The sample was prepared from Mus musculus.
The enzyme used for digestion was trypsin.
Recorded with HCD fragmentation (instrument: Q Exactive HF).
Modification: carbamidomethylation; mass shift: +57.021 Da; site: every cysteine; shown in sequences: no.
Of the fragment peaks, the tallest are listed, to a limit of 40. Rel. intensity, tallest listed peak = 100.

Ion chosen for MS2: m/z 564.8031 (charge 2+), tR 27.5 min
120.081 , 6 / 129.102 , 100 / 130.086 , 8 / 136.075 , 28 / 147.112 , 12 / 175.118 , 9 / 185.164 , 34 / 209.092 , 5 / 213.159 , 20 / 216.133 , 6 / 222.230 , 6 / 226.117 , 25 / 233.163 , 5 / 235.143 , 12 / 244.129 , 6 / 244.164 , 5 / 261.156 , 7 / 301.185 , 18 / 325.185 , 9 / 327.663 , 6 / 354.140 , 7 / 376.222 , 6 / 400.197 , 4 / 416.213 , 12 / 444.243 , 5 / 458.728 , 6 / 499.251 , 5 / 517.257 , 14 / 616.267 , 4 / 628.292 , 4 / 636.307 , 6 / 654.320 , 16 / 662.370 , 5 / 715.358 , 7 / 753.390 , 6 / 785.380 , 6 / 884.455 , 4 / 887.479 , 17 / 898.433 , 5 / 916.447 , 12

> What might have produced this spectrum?
1. LVYVHTN(+0.98)GPK (0.99)

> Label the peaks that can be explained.
129.102: y1-H2O, 130.086: y1-NH3, 136.075: immonium Y, 147.112: y1, 185.164: a2, 213.159: b2, 244.164: y2, 301.185: y3, 327.663: y6 2+, 354.140: int. HTN(+0.98), 376.222: b3, 400.197: int. YVH, 416.213: y4, 458.728: y8 2+, 499.251: y5-H2O, 517.257: y5, 636.307: y6-H2O, 654.320: y6, 753.390: y7, 898.433: y8-H2O, 916.447: y8

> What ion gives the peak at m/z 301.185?
Peak at m/z 301.185, assigned y3: the last 3 residues (GPK), charge 1+.

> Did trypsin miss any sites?
Count: 0.